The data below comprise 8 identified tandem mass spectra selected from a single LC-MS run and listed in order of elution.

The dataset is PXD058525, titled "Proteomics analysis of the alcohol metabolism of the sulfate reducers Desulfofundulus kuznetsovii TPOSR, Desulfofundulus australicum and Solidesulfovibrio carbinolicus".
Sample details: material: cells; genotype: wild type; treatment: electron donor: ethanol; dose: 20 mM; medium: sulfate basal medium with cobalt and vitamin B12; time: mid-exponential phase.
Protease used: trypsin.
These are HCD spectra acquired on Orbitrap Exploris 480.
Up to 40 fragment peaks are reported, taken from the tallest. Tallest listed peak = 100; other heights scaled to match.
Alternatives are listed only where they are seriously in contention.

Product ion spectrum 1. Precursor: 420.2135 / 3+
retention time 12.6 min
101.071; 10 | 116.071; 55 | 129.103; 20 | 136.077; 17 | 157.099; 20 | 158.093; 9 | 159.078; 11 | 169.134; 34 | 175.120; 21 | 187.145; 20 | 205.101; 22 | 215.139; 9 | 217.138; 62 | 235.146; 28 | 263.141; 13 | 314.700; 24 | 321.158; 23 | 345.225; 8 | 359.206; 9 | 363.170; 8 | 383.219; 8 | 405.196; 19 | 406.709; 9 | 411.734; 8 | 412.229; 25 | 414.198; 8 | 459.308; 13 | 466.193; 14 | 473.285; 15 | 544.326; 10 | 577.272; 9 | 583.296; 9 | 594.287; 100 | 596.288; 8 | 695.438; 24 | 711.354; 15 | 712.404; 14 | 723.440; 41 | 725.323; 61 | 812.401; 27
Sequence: TMTITGAAEAHR
Certainty: 0.90
Modifications: none | Observed mass: 1257.619 Da | Order not fixed by the main ion series: T1-I4, G6-A7, A8-E9, A10-H11
Ion assignments: 158.093 -> y1-NH3; 175.120 -> y1; 205.101 -> a2; 383.219 -> y3; 406.709 -> y8++; 583.296 -> y5; 711.354 -> y7; 812.401 -> y8

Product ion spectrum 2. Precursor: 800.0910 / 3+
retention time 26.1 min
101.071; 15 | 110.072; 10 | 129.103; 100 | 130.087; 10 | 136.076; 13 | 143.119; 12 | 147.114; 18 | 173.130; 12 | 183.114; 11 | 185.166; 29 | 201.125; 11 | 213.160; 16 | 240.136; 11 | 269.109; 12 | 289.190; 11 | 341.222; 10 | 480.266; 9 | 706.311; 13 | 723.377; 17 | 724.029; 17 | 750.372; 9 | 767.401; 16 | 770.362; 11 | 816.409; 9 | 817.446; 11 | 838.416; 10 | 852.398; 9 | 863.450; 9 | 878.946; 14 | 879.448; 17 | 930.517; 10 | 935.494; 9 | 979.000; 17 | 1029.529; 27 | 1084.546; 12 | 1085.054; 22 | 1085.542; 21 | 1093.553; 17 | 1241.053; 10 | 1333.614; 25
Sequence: VLQTSLSHEDETKLQTALDAAK
Certainty: 0.90
Modifications: none | Observed mass: 2397.251 Da | Order not fixed by the main ion series: V1-L2, S7-K13, Q15-D19
Ion assignments: 101.071 -> Q immonium; 110.072 -> H immonium; 129.103 -> y1-H2O; 130.087 -> y1-NH3; 147.114 -> y1; 185.166 -> a2; 201.125 -> y2-NH3; 213.160 -> b2; 289.190 -> y3; 341.222 -> b3; 817.446 -> y8; 878.946 -> y16++; 879.448 -> y16++ isotope; 930.517 -> y9; 935.494 -> y17++; 979.000 -> y18++; 1029.529 -> y19++; 1084.546 -> y20-H2O++; 1085.054 -> y20-NH3++; 1093.553 -> y20++

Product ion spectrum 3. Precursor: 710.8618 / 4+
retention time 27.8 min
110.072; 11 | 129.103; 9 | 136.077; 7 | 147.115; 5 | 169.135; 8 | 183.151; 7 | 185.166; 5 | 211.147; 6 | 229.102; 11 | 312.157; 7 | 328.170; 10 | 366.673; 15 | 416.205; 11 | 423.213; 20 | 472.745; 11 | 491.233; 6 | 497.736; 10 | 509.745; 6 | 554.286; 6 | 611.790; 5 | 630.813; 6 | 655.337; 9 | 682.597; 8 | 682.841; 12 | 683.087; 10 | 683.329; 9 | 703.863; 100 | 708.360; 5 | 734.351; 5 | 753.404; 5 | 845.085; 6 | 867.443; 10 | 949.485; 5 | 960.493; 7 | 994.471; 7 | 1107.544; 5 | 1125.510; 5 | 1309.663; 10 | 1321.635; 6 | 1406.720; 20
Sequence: IPVDPDAHVYPMVPPGAANHEMILEK
Certainty: 0.90
Modifications: none | Observed mass: 2839.418 Da | Order not fixed by the main ion series: I1-P2, V3-A7, P11-M12, P15-E25
Ion assignments: 110.072 -> H immonium; 129.103 -> y1-H2O; 136.077 -> Y immonium; 147.115 -> y1; 183.151 -> a2; 211.147 -> b2; 229.102 -> int(PM); 312.157 -> int(PVD); 328.170 -> int(PMV); 423.213 -> b8++; 472.745 -> b9++; 491.233 -> int(VYPM); 554.286 -> b10++; 655.337 -> y12++; 703.863 -> y13++; 708.360 -> b7; 753.404 -> y14++; 867.443 -> y16++; 1107.544 -> b10; 1309.663 -> y12; 1406.720 -> y13

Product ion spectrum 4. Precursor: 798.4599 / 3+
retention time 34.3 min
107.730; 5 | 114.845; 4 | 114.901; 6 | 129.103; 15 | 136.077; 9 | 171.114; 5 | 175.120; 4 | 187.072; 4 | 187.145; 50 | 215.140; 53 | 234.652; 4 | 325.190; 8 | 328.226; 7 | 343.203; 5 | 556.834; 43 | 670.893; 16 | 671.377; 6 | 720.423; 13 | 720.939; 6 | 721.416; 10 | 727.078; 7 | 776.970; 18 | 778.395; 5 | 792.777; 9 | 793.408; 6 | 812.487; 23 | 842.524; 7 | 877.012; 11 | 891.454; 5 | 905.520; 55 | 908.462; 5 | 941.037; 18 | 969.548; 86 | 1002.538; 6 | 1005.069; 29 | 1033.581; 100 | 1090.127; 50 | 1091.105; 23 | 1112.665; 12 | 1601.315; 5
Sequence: TLLGAGAGEALVLDGGRPLGVVTTR
Certainty: 0.99
Modifications: none | Observed mass: 2392.358 Da | Order not fixed by the main ion series: T1-L2, L13-D14, G15-R17, P18-T24
Ion assignments: 171.114 -> int(LG); 175.120 -> y1; 187.072 -> int(GE); 187.145 -> a2; 215.140 -> b2; 328.226 -> b3; 556.834 -> y11++; 670.893 -> y13++; 720.423 -> y14++; 776.970 -> y15++; 792.777 -> parent-NH3+++; 812.487 -> y16++; 842.524 -> y8; 877.012 -> y17++; 905.520 -> y18++; 941.037 -> y19++; 969.548 -> y20++; 1005.069 -> y21++; 1033.581 -> y22++; 1090.127 -> y23++; 1112.665 -> y11

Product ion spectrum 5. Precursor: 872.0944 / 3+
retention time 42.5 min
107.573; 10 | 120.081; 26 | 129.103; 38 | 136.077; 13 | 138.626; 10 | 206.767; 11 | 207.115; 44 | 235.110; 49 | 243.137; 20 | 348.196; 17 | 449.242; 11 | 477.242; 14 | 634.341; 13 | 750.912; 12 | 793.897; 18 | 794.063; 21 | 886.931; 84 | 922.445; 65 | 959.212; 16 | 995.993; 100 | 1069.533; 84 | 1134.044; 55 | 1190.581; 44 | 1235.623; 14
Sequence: SFLEFFAGEEARHQAIFEAMAGR
Certainty: 0.90
Modifications: none | Observed mass: 2613.261 Da | Order not fixed by the main ion series: S1-F2, G8-E9, E10-R23
Ion assignments: 120.081 -> F immonium; 207.115 -> a2; 235.110 -> b2; 243.137 -> int(LE); 348.196 -> b3; 449.242 -> a4; 477.242 -> b4; 793.897 -> y14++; 794.063 -> y21+++; 886.931 -> y16++; 922.445 -> y17++; 995.993 -> y18++; 1069.533 -> y19++; 1134.044 -> y20++; 1190.581 -> y21++

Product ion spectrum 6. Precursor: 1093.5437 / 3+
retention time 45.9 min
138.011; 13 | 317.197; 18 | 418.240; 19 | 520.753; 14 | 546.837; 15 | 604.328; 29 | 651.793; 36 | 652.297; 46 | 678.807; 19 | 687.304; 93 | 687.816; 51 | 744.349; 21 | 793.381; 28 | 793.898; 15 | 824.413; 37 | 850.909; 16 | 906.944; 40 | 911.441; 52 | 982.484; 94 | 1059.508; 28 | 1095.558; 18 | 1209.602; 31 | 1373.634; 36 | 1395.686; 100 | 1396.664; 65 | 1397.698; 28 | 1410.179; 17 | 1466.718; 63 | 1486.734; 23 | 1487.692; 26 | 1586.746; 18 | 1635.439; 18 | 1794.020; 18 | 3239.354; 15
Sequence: SGAGWRESLDGADALVNLAGENIASGYWTAAR
Certainty: 0.90
Modifications: none | Observed mass: 3277.609 Da | Order not fixed by the main ion series: S1-E7, S8-D10, G11-D13, L15-V16, N17-L18, G20-E21, G26-Y27, A30-R32
Ion assignments: 317.197 -> y3; 418.240 -> y4; 604.328 -> y5; 651.793 -> b13++; 652.297 -> b13++ isotope; 678.807 -> b14-NH3++; 687.304 -> b14++; 744.349 -> b7; 793.381 -> b16++; 824.413 -> y7; 906.944 -> b18++; 911.441 -> y8; 982.484 -> y9; 1059.508 -> b10; 1095.558 -> y10; 1209.602 -> y11; 1373.634 -> b14; 1395.686 -> y13; 1466.718 -> y14

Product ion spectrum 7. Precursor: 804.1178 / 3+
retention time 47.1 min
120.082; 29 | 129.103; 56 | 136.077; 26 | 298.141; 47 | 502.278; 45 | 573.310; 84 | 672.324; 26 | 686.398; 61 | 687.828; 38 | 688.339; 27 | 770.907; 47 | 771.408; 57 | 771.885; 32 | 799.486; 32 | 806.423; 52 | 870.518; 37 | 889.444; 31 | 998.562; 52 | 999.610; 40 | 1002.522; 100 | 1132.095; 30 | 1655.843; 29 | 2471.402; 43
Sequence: AHHPDLFALPAELGAALLAAQQR
Certainty: 0.90
Modifications: none | Observed mass: 2409.332 Da | Order not fixed by the main ion series: A1-A8, P10-L13, G14-A15, A20-R23
Ion assignments: 120.082 -> F immonium; 298.141 -> int(PAE); 502.278 -> y4; 573.310 -> y5; 686.398 -> y6; 770.907 -> b15++; 771.408 -> b15++ isotope; 799.486 -> y7; 806.423 -> b16++; 870.518 -> y8; 889.444 -> b8; 998.562 -> y10; 1002.522 -> b9

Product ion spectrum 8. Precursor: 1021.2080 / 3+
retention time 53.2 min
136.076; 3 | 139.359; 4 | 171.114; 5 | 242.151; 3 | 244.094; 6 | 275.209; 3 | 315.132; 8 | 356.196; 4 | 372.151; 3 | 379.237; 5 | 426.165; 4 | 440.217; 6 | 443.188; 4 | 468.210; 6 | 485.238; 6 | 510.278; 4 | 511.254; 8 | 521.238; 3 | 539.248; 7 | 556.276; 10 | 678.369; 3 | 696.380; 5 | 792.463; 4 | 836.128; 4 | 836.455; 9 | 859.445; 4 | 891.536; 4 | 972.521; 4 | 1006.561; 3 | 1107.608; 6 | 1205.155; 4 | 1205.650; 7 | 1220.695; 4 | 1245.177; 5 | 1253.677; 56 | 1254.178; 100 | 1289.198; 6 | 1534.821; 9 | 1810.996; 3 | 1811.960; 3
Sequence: LGANEAPPAIMSVYLGEQLTDVFEQIKK
Certainty: 0.90
Modifications: none | Observed mass: 3060.602 Da | Order not fixed by the main ion series: L1-G2, P8-L15, G16-Q18, F23-I26
Ion assignments: 136.076 -> Y immonium; 171.114 -> b2; 242.151 -> b3; 244.094 -> int(NE); 275.209 -> y2; 315.132 -> int(ANE); 356.196 -> b4; 372.151 -> int(GANE); 379.237 -> int(PPAI); 468.210 -> b5-NH3; 485.238 -> b5; 510.278 -> int(PPAIM); 539.248 -> b6-NH3; 556.276 -> b6; 792.463 -> y6; 891.536 -> y7; 1006.561 -> y8; 1107.608 -> y9; 1205.155 -> y21++; 1205.650 -> y21++ isotope; 1220.695 -> y10; 1253.677 -> y22++; 1254.178 -> y22++ isotope; 1289.198 -> y23++; 1534.821 -> y13